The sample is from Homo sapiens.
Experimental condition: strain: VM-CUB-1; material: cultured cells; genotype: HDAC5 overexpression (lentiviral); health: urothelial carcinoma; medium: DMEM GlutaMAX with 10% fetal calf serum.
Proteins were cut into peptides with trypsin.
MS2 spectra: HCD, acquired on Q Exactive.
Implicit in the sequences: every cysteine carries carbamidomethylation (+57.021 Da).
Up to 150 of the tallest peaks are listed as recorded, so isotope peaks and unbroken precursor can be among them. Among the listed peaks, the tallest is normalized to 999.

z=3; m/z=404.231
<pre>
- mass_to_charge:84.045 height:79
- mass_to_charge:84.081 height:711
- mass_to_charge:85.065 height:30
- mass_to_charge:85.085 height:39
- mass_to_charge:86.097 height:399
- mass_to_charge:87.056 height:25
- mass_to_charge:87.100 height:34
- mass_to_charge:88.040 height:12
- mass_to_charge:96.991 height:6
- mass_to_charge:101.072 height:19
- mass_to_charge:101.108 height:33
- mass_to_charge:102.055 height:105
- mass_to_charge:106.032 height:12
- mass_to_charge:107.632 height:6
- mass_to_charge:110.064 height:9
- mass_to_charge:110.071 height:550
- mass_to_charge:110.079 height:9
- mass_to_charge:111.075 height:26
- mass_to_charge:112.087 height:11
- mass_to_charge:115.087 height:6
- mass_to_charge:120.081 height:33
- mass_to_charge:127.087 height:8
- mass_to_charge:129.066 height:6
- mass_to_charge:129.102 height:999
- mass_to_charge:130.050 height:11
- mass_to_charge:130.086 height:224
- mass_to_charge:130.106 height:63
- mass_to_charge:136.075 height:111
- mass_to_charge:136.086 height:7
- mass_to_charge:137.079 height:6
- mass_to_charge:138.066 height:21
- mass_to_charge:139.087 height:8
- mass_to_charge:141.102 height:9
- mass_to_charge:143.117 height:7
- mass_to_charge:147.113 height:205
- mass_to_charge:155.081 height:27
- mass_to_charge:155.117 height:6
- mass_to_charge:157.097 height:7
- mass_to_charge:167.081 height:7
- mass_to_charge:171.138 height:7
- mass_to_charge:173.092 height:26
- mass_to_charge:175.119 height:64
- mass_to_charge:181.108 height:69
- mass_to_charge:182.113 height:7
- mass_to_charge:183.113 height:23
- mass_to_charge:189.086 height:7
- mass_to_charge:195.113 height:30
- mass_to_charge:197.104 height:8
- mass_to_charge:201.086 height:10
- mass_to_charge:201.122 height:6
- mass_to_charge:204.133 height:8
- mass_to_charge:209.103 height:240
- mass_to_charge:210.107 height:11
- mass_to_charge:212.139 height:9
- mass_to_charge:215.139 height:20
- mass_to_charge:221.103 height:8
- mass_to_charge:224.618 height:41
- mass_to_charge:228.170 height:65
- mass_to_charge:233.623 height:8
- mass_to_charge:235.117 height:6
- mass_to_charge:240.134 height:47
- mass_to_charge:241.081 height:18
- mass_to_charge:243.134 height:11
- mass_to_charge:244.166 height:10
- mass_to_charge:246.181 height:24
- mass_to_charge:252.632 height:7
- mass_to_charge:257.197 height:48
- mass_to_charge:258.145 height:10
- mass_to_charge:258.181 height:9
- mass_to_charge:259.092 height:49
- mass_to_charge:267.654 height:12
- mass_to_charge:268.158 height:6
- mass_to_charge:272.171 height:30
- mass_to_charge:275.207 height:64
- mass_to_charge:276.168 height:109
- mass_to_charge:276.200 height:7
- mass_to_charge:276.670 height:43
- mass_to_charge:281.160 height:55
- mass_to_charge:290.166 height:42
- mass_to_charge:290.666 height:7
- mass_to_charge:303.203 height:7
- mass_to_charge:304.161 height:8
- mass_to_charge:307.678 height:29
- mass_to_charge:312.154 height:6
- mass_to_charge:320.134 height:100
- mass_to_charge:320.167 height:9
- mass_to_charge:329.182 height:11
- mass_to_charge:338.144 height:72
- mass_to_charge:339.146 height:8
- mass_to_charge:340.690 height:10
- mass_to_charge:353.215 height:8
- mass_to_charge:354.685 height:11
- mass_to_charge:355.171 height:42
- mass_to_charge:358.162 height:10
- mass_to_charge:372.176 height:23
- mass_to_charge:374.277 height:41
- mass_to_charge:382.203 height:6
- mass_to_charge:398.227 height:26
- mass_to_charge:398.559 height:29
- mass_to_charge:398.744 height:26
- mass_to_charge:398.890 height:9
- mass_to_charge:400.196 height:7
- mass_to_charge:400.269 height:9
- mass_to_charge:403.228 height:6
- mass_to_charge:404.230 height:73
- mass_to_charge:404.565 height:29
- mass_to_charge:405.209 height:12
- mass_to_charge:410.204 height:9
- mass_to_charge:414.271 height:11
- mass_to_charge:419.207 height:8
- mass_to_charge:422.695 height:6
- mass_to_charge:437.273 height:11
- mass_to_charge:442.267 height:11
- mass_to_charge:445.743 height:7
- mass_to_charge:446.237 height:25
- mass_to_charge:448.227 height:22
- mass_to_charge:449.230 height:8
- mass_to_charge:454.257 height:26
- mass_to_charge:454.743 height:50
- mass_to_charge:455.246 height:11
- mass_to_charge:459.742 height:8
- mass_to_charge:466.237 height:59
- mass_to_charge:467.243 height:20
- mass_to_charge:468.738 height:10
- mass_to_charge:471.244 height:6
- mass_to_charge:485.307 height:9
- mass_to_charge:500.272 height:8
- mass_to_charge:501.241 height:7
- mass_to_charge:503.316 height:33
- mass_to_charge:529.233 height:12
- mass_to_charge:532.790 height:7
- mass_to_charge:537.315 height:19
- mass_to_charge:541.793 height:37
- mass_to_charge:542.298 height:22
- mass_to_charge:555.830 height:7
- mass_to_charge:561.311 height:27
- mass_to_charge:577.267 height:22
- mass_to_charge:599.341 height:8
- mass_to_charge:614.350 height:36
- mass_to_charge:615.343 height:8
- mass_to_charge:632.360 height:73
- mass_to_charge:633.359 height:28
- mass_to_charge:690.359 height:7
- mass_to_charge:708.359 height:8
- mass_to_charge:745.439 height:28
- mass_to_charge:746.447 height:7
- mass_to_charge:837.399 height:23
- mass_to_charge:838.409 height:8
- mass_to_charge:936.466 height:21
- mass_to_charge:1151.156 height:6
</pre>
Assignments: 84.045 -> imm E-H2O | 84.081 -> imm K-NH3 | 85.085 -> imm K-NH3 isotope | 86.097 -> imm L/I | 87.100 -> imm L/I isotope | 101.108 -> imm K | 102.055 -> imm E | 110.071 -> imm H | 111.075 -> imm H isotope | 129.102 -> y1-H2O | 130.086 -> y1-NH3 | 130.106 -> y1-H2O isotope | 147.113 -> y1 | 173.092 -> AE-CO internal | 181.108 -> a2 | 182.113 -> a2 isotope | 201.086 -> AE internal | 209.103 -> b2 | 210.107 -> b2 isotope | 215.139 -> IE-CO internal | 224.618 -> b4-H2O^2+ | 228.170 -> VK internal | 233.623 -> b4^2+ | 240.134 -> EK-H2O internal | 241.081 -> EE-H2O internal | 243.134 -> IE internal | 257.197 -> y2-H2O | 258.145 -> EK internal | 258.181 -> y2-NH3 | 259.092 -> EE internal | 275.207 -> y2 | 281.160 -> b5-H2O^2+ | 290.166 -> b5^2+ | 290.666 -> b5^2+ isotope | 307.678 -> y5-H2O^2+ | 320.134 -> b3-H2O | 329.182 -> AEK internal | 338.144 -> b3 | 339.146 -> b3 isotope | 354.685 -> b6^2+ | 358.162 -> EEV internal | 372.176 -> IEE internal | 374.277 -> y3 | 398.227 -> precursor-H2O^3+ | 398.559 -> precursor-NH3^3+ | 398.890 -> precursor-NH3^3+ isotope | 404.230 -> precursor^3+ | 404.565 -> precursor^3+ isotope | 410.204 -> b7-H2O^2+ | 419.207 -> b7^2+ | 437.273 -> y7^2+ | 442.267 -> AEKI internal | 448.227 -> b4-H2O | 449.230 -> b4-H2O isotope | 459.742 -> b8-H2O^2+ | 466.237 -> b4 | 467.243 -> b4 isotope | 468.738 -> b8^2+ | 471.244 -> IEEV internal | 485.307 -> y4-H2O | 500.272 -> EKIE internal | 503.316 -> y4 | 532.790 -> b9^2+ | 537.315 -> y9^2+ | 561.311 -> b5-H2O | 614.350 -> y5-H2O | 615.343 -> y5-NH3 | 632.360 -> y5 | 633.359 -> y5 isotope | 690.359 -> b6-H2O | 708.359 -> b6 | 745.439 -> y6 | 746.447 -> y6 isotope | 837.399 -> b7 | 838.409 -> b7 isotope | 936.466 -> b8
Best hit: HAEKIEEVKK - 99%
Modified residues: none | Formula: C53H91N15O17 | Monoisotopic mass: 1209.6717 Da | Matched intensity: 81% | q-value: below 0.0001 | Taxon: Homo sapiens | Measured neutral mass: 1209.671 Da | Stretches of unproven order: none